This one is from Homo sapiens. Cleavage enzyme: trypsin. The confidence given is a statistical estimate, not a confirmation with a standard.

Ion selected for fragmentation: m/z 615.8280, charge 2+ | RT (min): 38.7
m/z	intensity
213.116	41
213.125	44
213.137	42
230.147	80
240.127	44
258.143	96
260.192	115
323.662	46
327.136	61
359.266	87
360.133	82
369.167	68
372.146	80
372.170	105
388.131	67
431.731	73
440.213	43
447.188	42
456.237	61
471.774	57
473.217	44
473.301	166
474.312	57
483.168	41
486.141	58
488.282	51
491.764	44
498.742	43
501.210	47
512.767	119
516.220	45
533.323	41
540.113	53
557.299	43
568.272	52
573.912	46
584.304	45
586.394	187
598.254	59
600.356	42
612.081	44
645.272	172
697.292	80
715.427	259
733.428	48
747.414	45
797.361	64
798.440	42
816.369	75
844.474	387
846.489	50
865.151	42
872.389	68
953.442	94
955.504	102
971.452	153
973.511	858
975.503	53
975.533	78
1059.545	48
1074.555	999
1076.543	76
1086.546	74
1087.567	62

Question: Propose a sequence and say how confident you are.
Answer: (+57.02)-VTEEEINVLK
Match probability: 90%

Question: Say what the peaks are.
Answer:
mz,ion
230.147,a2
240.127,b2-H2O
258.143,b2
260.192,y2
359.266,y3
369.167,b3-H2O
372.170,internal-EEI
388.131,internal-EEE
456.237,internal-EINV
473.301,y4
501.210,internal-EEEI
516.220,b4
586.394,y5
645.272,b5
715.427,y6
844.474,y7
872.389,b7
953.442,b8-H2O
955.504,y8-H2O
971.452,b8
973.511,y8
1074.555,y9

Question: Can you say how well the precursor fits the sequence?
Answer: The expected m/z is 615.8324, making the error -7.2 ppm.

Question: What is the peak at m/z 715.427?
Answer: The peak at m/z 715.427 comes from y6, that is, the last 6 residues (EINVLK), charge 1+.

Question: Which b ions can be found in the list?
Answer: b2, b4, b5, b7 and b8.

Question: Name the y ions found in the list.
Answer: y2, y3, y4, y5, y6, y7, y8 and y9.